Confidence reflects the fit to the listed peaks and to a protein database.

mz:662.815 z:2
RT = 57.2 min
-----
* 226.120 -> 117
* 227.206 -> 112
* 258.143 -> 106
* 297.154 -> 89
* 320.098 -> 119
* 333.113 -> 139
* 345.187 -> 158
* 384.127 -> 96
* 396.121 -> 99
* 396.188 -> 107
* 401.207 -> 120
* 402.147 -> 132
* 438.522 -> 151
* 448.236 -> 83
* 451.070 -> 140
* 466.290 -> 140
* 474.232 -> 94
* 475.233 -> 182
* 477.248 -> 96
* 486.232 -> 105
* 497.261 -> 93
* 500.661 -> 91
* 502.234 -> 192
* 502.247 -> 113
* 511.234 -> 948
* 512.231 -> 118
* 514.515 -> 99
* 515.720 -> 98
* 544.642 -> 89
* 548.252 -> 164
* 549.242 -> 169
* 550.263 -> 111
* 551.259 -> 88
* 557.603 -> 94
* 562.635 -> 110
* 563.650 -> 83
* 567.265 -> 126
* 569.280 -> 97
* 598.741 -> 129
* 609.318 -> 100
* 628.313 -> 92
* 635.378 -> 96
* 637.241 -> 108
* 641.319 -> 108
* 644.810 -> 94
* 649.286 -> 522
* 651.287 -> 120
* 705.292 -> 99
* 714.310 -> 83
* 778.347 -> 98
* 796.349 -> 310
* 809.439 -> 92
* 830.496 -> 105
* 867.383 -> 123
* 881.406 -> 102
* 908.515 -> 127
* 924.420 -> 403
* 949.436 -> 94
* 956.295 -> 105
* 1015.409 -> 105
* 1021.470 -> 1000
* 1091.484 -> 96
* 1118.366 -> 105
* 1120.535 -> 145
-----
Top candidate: FGVPGAFTPGC[+57.0215]SK
Estimated probability: 0.99
Elemental formula: C60H89N15O17S | Observed mass: 1323.615 Da | Specificity: one end was not made by the enzyme | Order not shown by the fragments: F1-G2, P9-C11, S12-K13
Fragment matches:
mz,ion
401.207,b4
474.232,PGAFT internal
502.234,y10-H2O^2+
511.234,y10^2+
548.252,y5
649.286,y6
778.347,y7-H2O
796.349,y7
867.383,y8
924.420,y9
1021.470,y10
1091.484,b11
1120.535,y11

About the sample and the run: Sample conditions: organism: Macaca fascicularis; material: sperm. The protease here was trypsin. Instrument for these spectra: timsTOF Pro.